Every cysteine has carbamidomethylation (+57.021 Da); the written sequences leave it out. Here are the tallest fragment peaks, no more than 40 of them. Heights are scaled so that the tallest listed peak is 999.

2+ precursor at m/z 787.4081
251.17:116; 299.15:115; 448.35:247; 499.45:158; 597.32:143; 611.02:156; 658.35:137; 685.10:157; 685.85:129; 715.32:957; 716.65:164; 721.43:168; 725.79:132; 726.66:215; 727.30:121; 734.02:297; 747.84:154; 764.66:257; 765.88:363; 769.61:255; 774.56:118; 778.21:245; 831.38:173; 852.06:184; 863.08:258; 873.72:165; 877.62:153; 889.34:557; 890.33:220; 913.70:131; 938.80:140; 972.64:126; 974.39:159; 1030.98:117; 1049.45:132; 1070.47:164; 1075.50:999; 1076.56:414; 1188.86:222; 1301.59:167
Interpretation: GQSLIWSSGPIDASR
Match confidence: very high
Could also be: none close
Formula: C68H108N20O23
Share of listed intensity explained: 48%
Bond coverage: 6 of 14
Protein's organism: Serendipita vermifera
Fragment annotation:
251.17:116 n/a; 299.15:115 n/a; 448.35:247 y4; 499.45:158 b5; 597.32:143 n/a; 611.02:156 n/a; 658.35:137 y6; 685.10:157 b6; 685.85:129 n/a; 715.32:957 y7; 716.65:164 n/a; 721.43:168 n/a; 725.79:132 n/a; 726.66:215 n/a; 727.30:121 n/a; 734.02:297 n/a; 747.84:154 n/a; 764.66:257 n/a; 765.88:363 n/a; 769.61:255 n/a; 774.56:118 n/a; 778.21:245 precursor-H2O^2; 831.38:173 a8; 852.06:184 n/a; 863.08:258 n/a; 873.72:165 n/a; 877.62:153 n/a; 889.34:557 y9; 890.33:220 y9 iso1; 913.70:131 n/a; 938.80:140 n/a; 972.64:126 n/a; 974.39:159 n/a; 1030.98:117 n/a; 1049.45:132 n/a; 1070.47:164 n/a; 1075.50:999 y10; 1076.56:414 y10 iso1; 1188.86:222 n/a; 1301.59:167 y12

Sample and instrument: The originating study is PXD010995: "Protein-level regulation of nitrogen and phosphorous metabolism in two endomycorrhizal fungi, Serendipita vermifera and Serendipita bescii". The material is from Serendipita vermifera MAFF 305830. The sample: method: 2D LC-MS/MS, LTQ Orbitrap. Proteins were digested with trypsin. Fragments were measured at unit resolution, so match them within 0.5 m/z.